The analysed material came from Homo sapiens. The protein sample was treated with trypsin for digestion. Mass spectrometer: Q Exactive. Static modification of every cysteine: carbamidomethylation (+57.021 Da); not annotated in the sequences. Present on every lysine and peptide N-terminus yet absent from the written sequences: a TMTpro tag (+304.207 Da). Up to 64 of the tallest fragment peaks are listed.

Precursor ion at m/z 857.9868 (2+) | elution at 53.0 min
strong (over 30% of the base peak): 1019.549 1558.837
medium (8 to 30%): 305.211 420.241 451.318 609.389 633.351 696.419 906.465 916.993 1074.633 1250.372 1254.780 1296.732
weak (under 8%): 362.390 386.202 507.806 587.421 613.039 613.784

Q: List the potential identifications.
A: DGGVCLLSGTK, 99%

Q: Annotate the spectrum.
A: 420.241 is b(1), 451.318 is y(1), 609.389 is y(3), 633.351 is b(4), 696.419 is y(4), 906.465 is b(6), 1019.549 is b(7)

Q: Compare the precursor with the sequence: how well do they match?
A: +0.6 ppm, based on a calculated m/z of 857.9863.

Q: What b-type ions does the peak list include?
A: b1, b4, b6 and b7.